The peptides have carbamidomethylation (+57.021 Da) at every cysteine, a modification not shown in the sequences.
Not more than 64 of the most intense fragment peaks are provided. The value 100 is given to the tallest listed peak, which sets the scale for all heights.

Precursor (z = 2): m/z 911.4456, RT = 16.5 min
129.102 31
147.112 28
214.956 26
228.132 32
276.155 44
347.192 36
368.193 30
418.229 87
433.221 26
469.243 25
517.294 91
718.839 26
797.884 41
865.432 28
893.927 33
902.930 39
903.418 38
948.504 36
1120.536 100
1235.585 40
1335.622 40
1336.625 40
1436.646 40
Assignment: LNGTTTNGDSTKDVAAEK
Confidence in the match: 99%
Molecular formula: C73H124N22O32 | Precursor mass error: +0.8 ppm | Matched intensity: 76% | Cleavages seen: 10 of 17 | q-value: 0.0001 | Source protein: Enolase-phosphatase E1 (A0A7M7Q3N3) | Residues: 574-591 | Organism: Nasonia vitripennis | Order taken from the database: L1-N2, G3-T4, T6-N7, G8-D9, S10-D13
Ion assignments:
* 129.102 = y1-H2O
* 147.112 = y1
* 228.132 = b2
* 276.155 = y2
* 347.192 = y3
* 368.193 = b4-H2O
* 418.229 = y4
* 469.243 = b5-H2O
* 517.294 = y5
* 718.839 = y14^2
* 797.884 = y16^2
* 902.930 = p-NH3^2
* 948.504 = y9
* 1120.536 = y11
* 1335.622 = y13
* 1336.625 = y13 M+1

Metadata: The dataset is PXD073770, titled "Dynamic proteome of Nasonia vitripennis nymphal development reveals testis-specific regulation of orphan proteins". Sample: Nasonia vitripennis. The proteins had been digested by trypsin. Measured on Q Exactive HF.